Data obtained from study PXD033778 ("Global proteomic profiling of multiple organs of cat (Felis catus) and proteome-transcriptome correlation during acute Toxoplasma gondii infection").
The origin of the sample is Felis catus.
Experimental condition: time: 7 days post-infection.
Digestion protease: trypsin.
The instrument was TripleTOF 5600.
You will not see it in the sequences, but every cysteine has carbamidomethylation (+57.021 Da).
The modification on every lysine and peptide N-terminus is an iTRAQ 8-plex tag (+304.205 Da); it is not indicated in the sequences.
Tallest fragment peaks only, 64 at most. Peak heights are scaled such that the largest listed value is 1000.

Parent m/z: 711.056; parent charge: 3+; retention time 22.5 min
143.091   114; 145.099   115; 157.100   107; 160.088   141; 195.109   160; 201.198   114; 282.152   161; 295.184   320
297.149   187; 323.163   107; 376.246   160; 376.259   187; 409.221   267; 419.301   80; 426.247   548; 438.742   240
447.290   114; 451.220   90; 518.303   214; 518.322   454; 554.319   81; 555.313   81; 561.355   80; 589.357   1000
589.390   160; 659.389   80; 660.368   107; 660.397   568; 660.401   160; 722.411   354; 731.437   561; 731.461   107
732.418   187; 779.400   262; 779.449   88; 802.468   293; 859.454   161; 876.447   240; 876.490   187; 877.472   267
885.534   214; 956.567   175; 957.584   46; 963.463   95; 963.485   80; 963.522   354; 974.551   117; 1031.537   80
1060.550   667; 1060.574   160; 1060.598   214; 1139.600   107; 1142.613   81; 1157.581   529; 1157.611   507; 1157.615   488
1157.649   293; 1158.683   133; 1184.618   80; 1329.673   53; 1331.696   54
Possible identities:
1) AAAAAAATAPPSPGPAQPGPR [0.99]
Mods: only the fixed ones | Formula: C86[13C]7H151N28[15N]O28 | Calculated monoisotopic mass: 2130.1489 Da | Share of listed intensity explained: 44% | Bonds covered: 12 of 20 | Protein: SAM domain-containing protein (SAMD1, A0ABI8ASV1) | Protein positions: 152-172
Peak identities: 376.25 b1, 409.22 y4-NH3, 426.25 y4, 438.74 y9²⁺, 447.29 b2, 518.32 b3, 589.36 b4, 660.40 b5, 731.44 b6, 802.47 b7, 859.45 y9-NH3, 963.49 y10, 974.55 b9, 1060.55 y11, 1139.60 y12-H2O, 1157.61 y12, 1329.67 y14